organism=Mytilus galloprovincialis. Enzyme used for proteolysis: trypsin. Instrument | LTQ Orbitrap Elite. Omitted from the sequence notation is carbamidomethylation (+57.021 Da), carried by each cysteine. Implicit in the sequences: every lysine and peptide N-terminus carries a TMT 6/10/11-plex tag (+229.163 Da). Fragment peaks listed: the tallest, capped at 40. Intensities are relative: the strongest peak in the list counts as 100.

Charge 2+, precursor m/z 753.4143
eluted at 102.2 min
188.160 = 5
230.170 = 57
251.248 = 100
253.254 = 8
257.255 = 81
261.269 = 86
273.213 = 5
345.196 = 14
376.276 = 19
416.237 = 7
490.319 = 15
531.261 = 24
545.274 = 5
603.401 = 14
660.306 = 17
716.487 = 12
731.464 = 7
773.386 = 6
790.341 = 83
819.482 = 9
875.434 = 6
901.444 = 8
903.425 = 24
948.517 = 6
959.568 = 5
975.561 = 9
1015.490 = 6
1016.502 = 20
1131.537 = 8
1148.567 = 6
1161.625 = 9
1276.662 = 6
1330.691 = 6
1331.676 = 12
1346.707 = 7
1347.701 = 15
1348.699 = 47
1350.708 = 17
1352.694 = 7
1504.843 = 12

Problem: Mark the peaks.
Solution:
* 376.276 = y1 +K
* 490.319 = y2 +N
* 603.401 = y3 +L
* 716.487 = y4 +I
* 975.561 = y7 +SGD
* 1161.625 = y9 +AD
* 345.196 = b1 +D
* 416.237 = b2 +A
* 531.261 = b3 +D
* 790.341 = b6 +SGD
* 903.425 = b7 +I
* 1016.502 = b8 +L
* 875.434 = a7
* 230.170 = intact tag

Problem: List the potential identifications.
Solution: DADSGDILNK
Match probability: 0.99
Not ruled out: none found

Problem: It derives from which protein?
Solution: Signal transducer and activator of transcription 5B (MGAL_10B092482, A0A8B6EWX1), residues 500 to 509.

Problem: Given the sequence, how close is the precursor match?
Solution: Calc. m/z 753.4142, error +0.1 ppm.

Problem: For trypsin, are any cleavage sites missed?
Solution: There are none.

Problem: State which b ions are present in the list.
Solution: b1, b2, b3, b6, b7 and b8.